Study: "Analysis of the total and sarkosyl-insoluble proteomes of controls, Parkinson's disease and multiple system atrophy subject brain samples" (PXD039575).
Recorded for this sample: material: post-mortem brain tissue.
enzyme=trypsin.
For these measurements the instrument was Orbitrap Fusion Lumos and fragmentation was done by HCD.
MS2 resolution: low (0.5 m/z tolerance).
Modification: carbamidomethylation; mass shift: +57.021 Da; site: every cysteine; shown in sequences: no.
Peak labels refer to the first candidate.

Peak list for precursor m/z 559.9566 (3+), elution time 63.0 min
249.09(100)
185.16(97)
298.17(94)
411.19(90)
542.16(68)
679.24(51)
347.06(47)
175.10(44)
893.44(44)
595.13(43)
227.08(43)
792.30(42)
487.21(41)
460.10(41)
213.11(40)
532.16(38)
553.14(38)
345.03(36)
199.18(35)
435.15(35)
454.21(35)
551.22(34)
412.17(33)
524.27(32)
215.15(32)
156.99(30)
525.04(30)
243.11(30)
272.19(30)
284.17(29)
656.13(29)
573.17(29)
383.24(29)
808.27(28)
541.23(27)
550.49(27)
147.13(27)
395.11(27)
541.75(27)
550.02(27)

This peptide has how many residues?
It contains 14 residues.

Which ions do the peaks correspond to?
175.10 -> y1, 435.15 -> y3, 679.24 -> y5, 792.30 -> y6, 893.44 -> y7, 213.11 -> b2, 185.16 -> a2

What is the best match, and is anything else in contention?
VIPDCSLTLEDFLR
Posterior probability: 99%

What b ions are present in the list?
b2.

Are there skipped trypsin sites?
No missed sites.

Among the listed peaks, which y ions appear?
y1, y3, y5, y6 and y7.